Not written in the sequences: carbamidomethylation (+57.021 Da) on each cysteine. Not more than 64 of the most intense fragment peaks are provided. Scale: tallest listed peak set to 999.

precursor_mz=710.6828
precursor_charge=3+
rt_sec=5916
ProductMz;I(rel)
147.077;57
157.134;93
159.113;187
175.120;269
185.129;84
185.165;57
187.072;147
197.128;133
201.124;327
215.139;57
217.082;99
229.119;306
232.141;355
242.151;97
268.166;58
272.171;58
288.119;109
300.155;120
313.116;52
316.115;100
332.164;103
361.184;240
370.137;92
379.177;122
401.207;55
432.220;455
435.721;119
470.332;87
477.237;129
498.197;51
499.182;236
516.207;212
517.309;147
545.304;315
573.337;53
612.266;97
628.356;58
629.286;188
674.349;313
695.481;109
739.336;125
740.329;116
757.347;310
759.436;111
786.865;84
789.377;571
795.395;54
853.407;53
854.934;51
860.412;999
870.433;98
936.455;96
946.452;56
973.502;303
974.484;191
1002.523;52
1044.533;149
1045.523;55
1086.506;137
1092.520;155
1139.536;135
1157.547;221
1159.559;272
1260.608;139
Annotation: 175.120 y(1) +R, 232.141 y(2) +G, 361.184 y(3) +E, 432.220 y(4) +A, 545.304 y(5) +I, 674.349 y(6) +E, 789.377 y(7) +D, 860.412 y(8) +A, 973.502 y(9) +I, 1044.533 y(10) +A, 1159.559 y(11) +D, 1260.608 y(12) +T, 516.207 b(6), 629.286 b(7) +I, 757.347 b(8) +Q, 870.433 b(9) +L, 1086.506 b(11) +TD, 1157.547 b(12) +A, 313.116 b(4)-NH3, 370.137 b(5)-NH3, 498.197 b(6)-H2O, 499.182 b(6)-NH3, 612.266 b(7)-NH3, 739.336 b(8)-H2O, 740.329 b(8)-NH3, 853.407 b(9)-NH3, 1139.536 b(12)-H2O, 157.134 int(AI-CO), 185.129 int(AI), 187.072 int(GE), 197.128 int(LT-H2O), 215.139 int(LT), 217.082 int(TD), 242.151 int(IQ), 288.119 int(TDA), 300.155 int(GEI), 316.115 int(ADE), 401.207 int(LTDA)
Sequence: QGSGGEIQLTDAIADEIAEGR 99%
Molecular formula: C87H144N26O36
Theoretical neutral mass: 2129.0237 Da
Matched intensity: 73%
Bond coverage: 15 of 20
Protein's organism: Paracoccus denitrificans
Precursor neutral mass: 2129.027 Da
Residues the ladder does not order: Q1-E6

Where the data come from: The sample was taken from Paracoccus denitrificans PD1222. Sample conditions: strain: PD1222; material: cells; time: mid-exponential phase; extract: SDS lysate, tryptic peptides (SP3). The protease used was trypsin. Instrument | Q Exactive.